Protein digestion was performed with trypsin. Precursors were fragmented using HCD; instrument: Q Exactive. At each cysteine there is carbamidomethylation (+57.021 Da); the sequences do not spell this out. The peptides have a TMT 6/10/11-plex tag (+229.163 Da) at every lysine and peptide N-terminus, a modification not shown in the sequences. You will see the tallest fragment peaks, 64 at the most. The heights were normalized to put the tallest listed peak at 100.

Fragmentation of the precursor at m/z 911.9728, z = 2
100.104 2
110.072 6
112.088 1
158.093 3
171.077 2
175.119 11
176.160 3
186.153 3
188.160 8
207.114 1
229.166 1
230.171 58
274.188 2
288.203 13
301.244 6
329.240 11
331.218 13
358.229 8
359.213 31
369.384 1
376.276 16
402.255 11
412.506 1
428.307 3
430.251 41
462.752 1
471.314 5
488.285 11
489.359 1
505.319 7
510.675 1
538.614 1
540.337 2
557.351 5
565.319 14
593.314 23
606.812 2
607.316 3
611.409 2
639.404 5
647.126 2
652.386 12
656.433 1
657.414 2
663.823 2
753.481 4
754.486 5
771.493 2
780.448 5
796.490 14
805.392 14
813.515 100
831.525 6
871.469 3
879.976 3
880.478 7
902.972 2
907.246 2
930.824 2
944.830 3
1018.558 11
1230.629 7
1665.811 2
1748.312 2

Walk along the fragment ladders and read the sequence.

Precursor: m/z 911.9728; charge: 2+; neutral mass: 1821.931 Da.

y series from the C-terminal end, starting value H2O + H+ (19.018):
y1 376.276: +357.258 = K(+229.16)
y2 505.319: +129.043 = E
y3 652.386: +147.067 = F
y4 780.448: +128.062 = Q
y6 1018.558: +238.110 = a mass that would fit H + T
y8 1230.629: +212.071 = a mass that would fit D + P
The gap from the last y ion to the whole peptide (MH+) is 592.31, which corresponds to a gap, not read here

Take a proton (1.007) as the start and read the b series from the N-terminus:
b1 359.213: +358.206 = E with the terminal +229.16
b2 430.251: +71.038 = A
b3 593.314: +163.063 = Y
b5 805.392: +212.078 = a mass that would fit D + P

These singly charged ions give only part of the sequence: EAY{212.078}{238.110}QFEK.

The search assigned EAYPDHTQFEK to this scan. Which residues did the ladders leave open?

212.078 = PD (calculated 212.080)
238.110 = HT (calculated 238.107)
Total: 1821.930 Da calculated, 1821.931 Da from the precursor.

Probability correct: 99%
Fragment annotation:
| m/z | ion |
|---|---|
| 110.072 | H immonium |
| 230.171 | whole tag |
| 331.218 | a1 |
| 359.213 | b1 |
| 376.276 | y1 |
| 402.255 | a2 |
| 430.251 | b2 |
| 505.319 | y2 |
| 565.319 | a3 |
| 593.314 | b3 |
| 606.812 | y8-H2O++ |
| 652.386 | y3 |
| 780.448 | y4 |
| 805.392 | b5 |
| 902.972 | precursor-H2O++ |
| 1018.558 | y6 |
| 1230.629 | y8 |